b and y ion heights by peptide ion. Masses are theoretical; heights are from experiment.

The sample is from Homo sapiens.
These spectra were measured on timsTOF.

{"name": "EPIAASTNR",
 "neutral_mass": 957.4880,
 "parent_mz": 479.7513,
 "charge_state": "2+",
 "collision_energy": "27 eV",
 "mz": [340.187, 390.210, 411.224, 477.242, 548.279, 569.293, 619.316],
 "intensity": [0.47, 0.76, 0.80, 0.34, 0.71, 0.48, 1.00],
 "ann": ["b3+", "y3+", "b4+", "y4+", "y5+", "b6+", "y6+"]}

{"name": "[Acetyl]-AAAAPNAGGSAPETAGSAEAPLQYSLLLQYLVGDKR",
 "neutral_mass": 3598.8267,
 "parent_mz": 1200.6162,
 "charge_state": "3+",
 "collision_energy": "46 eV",
 "mz": [327.166, 609.299, 666.321, 723.342, 953.543, 1091.621, 1161.129, 1196.647, 1360.219, 1395.737, 1496.275, 1637.341],
 "intensity": [0.30, 0.71, 1.00, 0.48, 0.88, 0.24, 0.26, 0.65, 0.41, 0.93, 0.34, 0.54],
 "ann": ["b4+", "b7+", "b8+", "b9+", "y16++", "y9+", "y21++", "y22++", "y25++", "y26++", "y29++", "y32++"]}

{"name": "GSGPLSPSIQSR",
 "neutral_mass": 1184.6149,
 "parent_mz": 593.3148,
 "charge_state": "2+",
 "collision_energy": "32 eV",
 "mz": [299.135, 390.210, 412.219, 499.251, 503.294, 590.326, 683.336, 687.378, 774.410, 796.420, 887.495, 924.479, 984.547, 1011.511],
 "intensity": [0.04, 0.05, 0.04, 0.12, 0.09, 0.09, 0.10, 1.00, 0.43, 0.04, 0.06, 0.05, 0.05, 0.09],
 "ann": ["b4+", "y3+", "b5+", "b6+", "y4+", "y5+", "b8+", "y6+", "y7+", "b9+", "y8+", "b10+", "y9+", "b11+"]}